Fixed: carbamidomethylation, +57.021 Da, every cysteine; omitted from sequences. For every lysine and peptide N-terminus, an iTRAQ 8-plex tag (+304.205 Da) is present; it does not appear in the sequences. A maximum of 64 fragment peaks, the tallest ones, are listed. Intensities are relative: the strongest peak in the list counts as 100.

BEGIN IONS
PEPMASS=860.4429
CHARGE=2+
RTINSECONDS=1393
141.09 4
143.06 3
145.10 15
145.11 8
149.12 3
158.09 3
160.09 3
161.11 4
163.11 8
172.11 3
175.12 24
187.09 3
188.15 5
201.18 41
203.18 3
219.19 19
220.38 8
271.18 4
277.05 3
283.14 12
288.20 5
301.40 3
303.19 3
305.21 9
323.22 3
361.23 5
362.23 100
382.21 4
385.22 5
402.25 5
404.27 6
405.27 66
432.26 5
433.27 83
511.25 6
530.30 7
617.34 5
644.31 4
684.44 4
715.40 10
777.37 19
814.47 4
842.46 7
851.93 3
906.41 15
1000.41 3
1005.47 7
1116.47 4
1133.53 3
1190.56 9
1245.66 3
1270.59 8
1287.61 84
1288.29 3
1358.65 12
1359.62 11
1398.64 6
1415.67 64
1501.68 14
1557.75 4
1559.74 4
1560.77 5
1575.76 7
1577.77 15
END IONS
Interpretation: GAPGQVECSQNLR - secure, 99%
Formula: C63[13C]7H118N23[15N]O24S; Calculated mass: 1718.8677 Da; Precursor mass error: +2.1 ppm; Matched intensity: 70%; Cleavages seen: 11 of 12; Protein match: Uncharacterized protein (C7M84_009146, A0A3R7M492); Protein positions: 279-291; Taxon: Penaeus vannamei; Observed mass: 1718.871 Da
Fragment annotation:
m/z 158.09: y1-NH3+
m/z 175.12: y1+
m/z 271.18: y2-NH3+
m/z 283.14: int(PGQ)
m/z 288.20: y2+
m/z 305.21: intact tag
m/z 362.23: b1+
m/z 385.22: y3-NH3+
m/z 402.25: y3+
m/z 405.27: a2+
m/z 433.27: b2+
m/z 511.25: int(PGQVE)
m/z 530.30: y4+
m/z 617.34: y5+
m/z 644.31: y11++
m/z 715.40: b5+
m/z 777.37: y6+
m/z 814.47: b6+
m/z 851.93: precursor-NH3++
m/z 906.41: y7+
m/z 1005.47: y8+
m/z 1133.53: y9+
m/z 1190.56: b9+
m/z 1270.59: y11-NH3+
m/z 1287.61: y11+
m/z 1358.65: y12+
m/z 1415.67: b11-NH3+

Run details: The analysed material came from Penaeus vannamei. Conditions of this sample: material: hepatopancreas; treatment: white spot syndrome virus infection; time: 12 h post infection. Proteins were proteolysed with trypsin. Instrument used: Q Exactive HF.